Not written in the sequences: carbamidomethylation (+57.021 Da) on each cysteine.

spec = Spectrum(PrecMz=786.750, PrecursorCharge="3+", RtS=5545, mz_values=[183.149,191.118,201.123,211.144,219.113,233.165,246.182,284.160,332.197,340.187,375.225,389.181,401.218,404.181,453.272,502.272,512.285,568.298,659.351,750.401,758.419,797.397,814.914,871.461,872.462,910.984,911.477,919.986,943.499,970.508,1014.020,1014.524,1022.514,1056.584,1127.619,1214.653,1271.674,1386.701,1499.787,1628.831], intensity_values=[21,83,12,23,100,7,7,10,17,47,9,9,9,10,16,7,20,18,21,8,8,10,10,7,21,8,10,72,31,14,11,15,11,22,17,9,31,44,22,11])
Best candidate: AFISTPLEIDGSALANVFHEVK
Assignment confidence: 99%
Modified residues: none | Formula: C108H168N26O33 | Explained intensity: 92% | Protein match: Eukaryotic translation initiation factor 3 subunit F (EIF3f, D8LDJ7) | Order not shown by the fragments: A1-F2, V21-K22
Peak assignments: {"183.15": "int(PL-CO)", "191.12": "a2", "201.12": "int(IS)", "211.14": "int(PL)", "219.11": "b2", "246.18": "y2", "332.20": "b3", "340.19": "int(PLE)", "375.23": "y3", "401.22": "b4-H2O", "453.27": "int(PLEI)", "512.29": "y4", "568.30": "int(PLEID)", "659.35": "y5", "750.40": "y14^2+", "758.42": "y6", "814.91": "y15^2+", "871.46": "y16^2+", "872.46": "y7", "910.98": "y17-H2O^2+", "911.48": "y17-NH3^2+", "919.99": "y17^2+", "943.50": "y8", "970.51": "y18^2+", "1014.02": "y19^2+", "1014.52": "y19^2+ 13C", "1056.58": "y9", "1127.62": "y10", "1214.65": "y11", "1271.67": "y12", "1386.70": "y13", "1499.79": "y14", "1628.83": "y15"}

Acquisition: Source species: Ectocarpus siliculosus. The sample: strain: Ec32; material: histones from isolated nuclei; extract: acid-extracted histones, SDS-PAGE gel band, protease digest. Protease: trypsin. Data were collected with HCD fragmentation on Q Exactive HF-X.